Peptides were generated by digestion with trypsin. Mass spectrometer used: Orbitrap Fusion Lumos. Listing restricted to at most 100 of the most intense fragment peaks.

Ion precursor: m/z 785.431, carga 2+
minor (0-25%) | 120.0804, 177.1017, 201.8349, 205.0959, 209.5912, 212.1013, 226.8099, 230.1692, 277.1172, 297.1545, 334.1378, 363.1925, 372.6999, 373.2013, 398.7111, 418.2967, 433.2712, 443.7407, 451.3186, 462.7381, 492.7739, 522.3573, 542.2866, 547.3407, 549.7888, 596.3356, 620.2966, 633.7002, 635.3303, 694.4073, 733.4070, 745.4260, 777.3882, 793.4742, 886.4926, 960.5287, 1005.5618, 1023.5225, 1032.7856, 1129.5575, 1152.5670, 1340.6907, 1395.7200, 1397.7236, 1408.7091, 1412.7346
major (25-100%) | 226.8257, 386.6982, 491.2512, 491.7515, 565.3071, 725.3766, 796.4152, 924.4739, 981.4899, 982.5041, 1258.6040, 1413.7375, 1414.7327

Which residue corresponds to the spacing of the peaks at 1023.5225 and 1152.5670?
Delta = 129.0445; match: glutamate (E) (residue mass 129.0426).

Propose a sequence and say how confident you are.
(+304.21)-LEFVPDGGLYR
Assignment confidence: secure

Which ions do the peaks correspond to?
immonium F at 120.0804, b1 at 418.2967, b2 at 547.3407, y5 at 565.3071, b3 at 694.4073, y7 at 777.3882, b4 at 793.4742, b6 at 1005.5618, y9 at 1023.5225, y10 at 1152.5670